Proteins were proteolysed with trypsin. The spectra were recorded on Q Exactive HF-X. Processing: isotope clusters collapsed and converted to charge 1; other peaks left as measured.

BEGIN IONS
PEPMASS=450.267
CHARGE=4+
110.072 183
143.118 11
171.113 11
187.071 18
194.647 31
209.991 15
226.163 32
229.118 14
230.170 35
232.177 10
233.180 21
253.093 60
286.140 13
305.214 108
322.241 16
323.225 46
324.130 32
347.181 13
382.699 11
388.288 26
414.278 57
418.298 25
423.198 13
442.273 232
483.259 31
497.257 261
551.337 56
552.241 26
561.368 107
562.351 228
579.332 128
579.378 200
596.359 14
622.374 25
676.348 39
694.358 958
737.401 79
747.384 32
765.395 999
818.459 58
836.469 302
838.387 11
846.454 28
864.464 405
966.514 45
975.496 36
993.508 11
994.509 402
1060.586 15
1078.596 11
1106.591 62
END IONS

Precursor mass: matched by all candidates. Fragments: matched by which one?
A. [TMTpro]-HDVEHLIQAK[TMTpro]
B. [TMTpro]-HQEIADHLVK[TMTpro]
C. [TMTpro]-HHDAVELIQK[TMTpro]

Option C, [TMTpro]-HHDAVELIQK[TMTpro].

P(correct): 99%
Peak annotations:
m/z 765.40: b4
m/z 694.36: b3
m/z 864.46: b5
m/z 836.47: a5
m/z 497.26: b6^2+
m/z 442.27: b1
m/z 562.35: y2-NH3
m/z 579.38: y2
m/z 110.07: imm. H
m/z 579.33: b2
m/z 305.21: intact tag
m/z 561.37: y2-H2O
m/z 737.40: a4
m/z 1106.59: b7
m/z 253.09: internal-HD
m/z 414.28: a1
m/z 551.34: a2
m/z 676.35: b3-H2O
m/z 975.50: b6-H2O
m/z 747.38: b4-H2O
m/z 226.16: y1^2+
m/z 324.13: internal-HDA
m/z 846.45: b5-H2O
m/z 187.07: internal-DA
m/z 229.12: internal-VE
m/z 286.14: internal-DAV
m/z 423.20: internal-HDAV
m/z 1078.60: a7
m/z 993.51: b6
m/z 171.11: internal-AV
m/z 143.12: internal-AV-CO